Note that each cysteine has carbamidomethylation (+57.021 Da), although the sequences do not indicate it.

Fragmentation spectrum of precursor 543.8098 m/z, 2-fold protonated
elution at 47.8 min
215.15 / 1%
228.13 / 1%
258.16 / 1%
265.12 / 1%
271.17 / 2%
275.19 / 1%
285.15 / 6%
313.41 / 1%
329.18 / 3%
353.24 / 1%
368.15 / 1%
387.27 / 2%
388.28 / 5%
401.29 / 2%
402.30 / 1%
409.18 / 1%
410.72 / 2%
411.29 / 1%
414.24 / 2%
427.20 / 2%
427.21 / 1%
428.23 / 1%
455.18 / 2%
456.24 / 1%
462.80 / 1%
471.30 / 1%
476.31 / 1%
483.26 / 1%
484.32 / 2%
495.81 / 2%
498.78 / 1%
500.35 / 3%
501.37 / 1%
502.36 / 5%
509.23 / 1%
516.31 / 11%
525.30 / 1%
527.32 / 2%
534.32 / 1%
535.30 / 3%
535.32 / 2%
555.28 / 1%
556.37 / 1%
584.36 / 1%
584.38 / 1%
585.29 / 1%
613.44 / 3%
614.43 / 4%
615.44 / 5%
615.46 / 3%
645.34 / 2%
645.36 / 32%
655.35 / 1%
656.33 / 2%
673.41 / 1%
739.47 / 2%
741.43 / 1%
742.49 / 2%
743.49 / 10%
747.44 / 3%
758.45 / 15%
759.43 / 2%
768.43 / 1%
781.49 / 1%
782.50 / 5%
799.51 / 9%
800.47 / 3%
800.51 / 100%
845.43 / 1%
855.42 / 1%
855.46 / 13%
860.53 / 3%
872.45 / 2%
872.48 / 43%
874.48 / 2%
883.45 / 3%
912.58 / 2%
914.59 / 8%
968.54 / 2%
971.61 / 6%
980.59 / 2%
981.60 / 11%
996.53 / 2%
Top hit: TLNLEDIIR (prob. 0.99)
Theoretical neutral mass: 1085.6081 Da | Precursor mass error: -2.8 ppm | Explained intensity: 32% | Bond coverage: 5 of 8 | Species: Chryseobacterium nematophagum | Measured neutral mass: 1085.605 Da | Order taken from the database: T1-L2, I7-R9
Interpreted peaks: y2-NH3+ at 271.17, b3+ at 329.18, y3+ at 401.29, y7-NH3++ at 428.23, y4+ at 516.31, prec-NH3++ at 535.30, y5+ at 645.36, y6+ at 758.45, y7-NH3+ at 855.46, y7+ at 872.48, y8-NH3+ at 968.54

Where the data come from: The origin of the sample is Chryseobacterium nematophagum. Sample details: material: culture supernatant (secreted proteins); genotype: wild type; time: overnight culture; extract: TCA precipitation. The protease here was trypsin. Run on timsTOF HT.